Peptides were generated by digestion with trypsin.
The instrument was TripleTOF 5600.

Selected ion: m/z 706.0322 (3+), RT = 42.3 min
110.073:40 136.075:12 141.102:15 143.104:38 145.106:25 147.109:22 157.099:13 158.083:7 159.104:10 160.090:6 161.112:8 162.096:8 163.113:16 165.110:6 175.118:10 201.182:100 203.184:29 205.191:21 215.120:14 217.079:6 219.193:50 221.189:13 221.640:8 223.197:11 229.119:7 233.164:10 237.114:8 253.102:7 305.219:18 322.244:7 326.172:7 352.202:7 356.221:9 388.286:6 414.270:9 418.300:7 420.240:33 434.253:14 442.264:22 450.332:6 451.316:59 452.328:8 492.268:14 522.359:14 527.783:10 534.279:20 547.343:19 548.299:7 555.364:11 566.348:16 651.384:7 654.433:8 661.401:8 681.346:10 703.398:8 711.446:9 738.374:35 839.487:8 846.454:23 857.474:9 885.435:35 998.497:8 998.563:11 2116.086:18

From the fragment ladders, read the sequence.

The 3+ precursor ion, m/z 706.0322, has neutral mass 2115.075 Da.

The y series is read from the C-terminus and starts from water plus a proton (19.018):
y1 451.316: +432.298 = K(+304.21)
y2 566.348: +115.032 = D
y3 703.398: +137.050 = H
Last y ion to whole peptide (MH+): 1412.68 = an unresolved gap

The b-ion series, read from the N-terminus, with a start of 1.007 (one proton):
b1 420.240: +419.233 = D with the terminal +304.21
b2 534.279: +114.039 = N
b3 681.346: +147.067 = F
b4 738.374: +57.028 = G
b5 885.435: +147.061 = F

Given the precursor mass, the b ion at 885.435 and the y ion at 703.398 break bonds that are 528.26 apart: an unresolved gap

Putting the steps together: [iTRAQ8plex]-DNFGF<gap 528.26>HDK[iTRAQ8plex]. This is not a full sequence.

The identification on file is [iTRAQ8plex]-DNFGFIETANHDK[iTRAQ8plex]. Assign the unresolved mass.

- IETAN: calculated 528.254, observed 528.26
Total: 2115.085 Da calculated, 2115.075 Da from the precursor.

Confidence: 99%
Fragment ions: y1 at 451.316; y2 at 566.348; y3 at 703.398; y3(2+) at 352.202; b1 at 420.240; b2 at 534.279; b3 at 681.346; b4 at 738.374; b5 at 885.435; parent at 2116.086; imm H at 110.073